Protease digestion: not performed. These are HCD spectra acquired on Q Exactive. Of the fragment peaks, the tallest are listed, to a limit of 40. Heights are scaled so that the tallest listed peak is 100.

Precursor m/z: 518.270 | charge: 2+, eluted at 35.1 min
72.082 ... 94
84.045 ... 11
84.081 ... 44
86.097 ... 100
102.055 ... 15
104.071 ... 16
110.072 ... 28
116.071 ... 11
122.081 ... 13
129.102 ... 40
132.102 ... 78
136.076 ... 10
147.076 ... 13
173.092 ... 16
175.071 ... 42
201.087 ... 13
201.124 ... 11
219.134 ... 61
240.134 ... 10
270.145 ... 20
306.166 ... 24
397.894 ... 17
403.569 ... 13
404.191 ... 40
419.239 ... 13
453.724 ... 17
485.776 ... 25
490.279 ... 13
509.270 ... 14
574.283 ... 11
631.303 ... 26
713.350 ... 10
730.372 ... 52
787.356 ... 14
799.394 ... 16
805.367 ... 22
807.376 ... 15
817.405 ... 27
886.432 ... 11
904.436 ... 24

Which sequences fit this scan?
KESTQGVSSL
Match probability: 99%

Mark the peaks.
72.082 [Imm-V], 84.045 [Imm-E-H2O], 84.081 [Imm-K-NH3], 86.097 [Imm-L/I], 102.055 [Imm-E], 132.102 [y1], 147.076 [internal-SS-CO], 175.071 [internal-SS], 201.124 [y2-H2O], 219.134 [y2], 240.134 [b2-H2O], 306.166 [y3], 574.283 [b5], 631.303 [b6], 713.350 [b7-NH3], 730.372 [b7], 799.394 [b8-H2O], 817.405 [b8], 886.432 [b9-H2O], 904.436 [b9]

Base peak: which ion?
That's Imm-L/I at m/z 86.097, in other words the immonium ion of leucine or isoleucine.

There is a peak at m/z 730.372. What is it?
The ion b7 gives the peak at m/z 730.372; it corresponds to the first 7 residues (KESTQGV), charge 1+.